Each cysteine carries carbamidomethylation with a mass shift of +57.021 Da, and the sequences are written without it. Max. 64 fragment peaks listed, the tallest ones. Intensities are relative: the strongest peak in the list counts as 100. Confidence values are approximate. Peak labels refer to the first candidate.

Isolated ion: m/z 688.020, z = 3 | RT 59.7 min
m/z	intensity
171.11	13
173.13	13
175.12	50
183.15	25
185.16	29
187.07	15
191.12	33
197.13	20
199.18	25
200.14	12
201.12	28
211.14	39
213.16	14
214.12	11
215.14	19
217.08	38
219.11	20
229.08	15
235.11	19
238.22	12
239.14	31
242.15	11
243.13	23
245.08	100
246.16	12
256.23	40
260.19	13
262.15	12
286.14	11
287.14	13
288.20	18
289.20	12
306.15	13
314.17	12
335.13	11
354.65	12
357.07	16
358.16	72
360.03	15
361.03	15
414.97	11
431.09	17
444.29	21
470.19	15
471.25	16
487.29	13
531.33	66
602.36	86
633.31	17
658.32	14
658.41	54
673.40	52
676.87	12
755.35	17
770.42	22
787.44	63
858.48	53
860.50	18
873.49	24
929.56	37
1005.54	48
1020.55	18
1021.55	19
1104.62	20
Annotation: 175.12 y1 +R | 288.20 y2 +L | 444.29 y4 +GV | 531.33 y5 +S | 602.36 y6 +A | 673.40 y7 +A | 787.44 y8 +N | 858.48 y9 +A | 1005.54 y10 +F | 1104.62 y11 +V | 245.08 b2 +DE | 358.16 b3 +L | 471.25 b4 +L | 770.42 y8-NH3 | 217.08 a2 | 185.16 internal-VL-CO | 187.07 internal-GE | 191.12 internal-FA-CO | 213.16 internal-VL | 215.14 internal-EL-CO | 219.11 internal-FA | 243.13 internal-EL | 286.14 internal-GEV
Possible sequences:
1. DELLETAGEVFANAASGVLR | almost certain
Formula: C89H144N24O32
Theoretical neutral mass: 2061.0378 Da
Explained intensity: 54%
Measured neutral mass: 2061.038 Da

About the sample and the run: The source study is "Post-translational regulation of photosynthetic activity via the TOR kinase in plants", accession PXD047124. The sample derives from Nicotiana benthamiana. Digestion of the proteins employed trypsin. Fragment spectra were generated by HCD and measured on Q Exactive.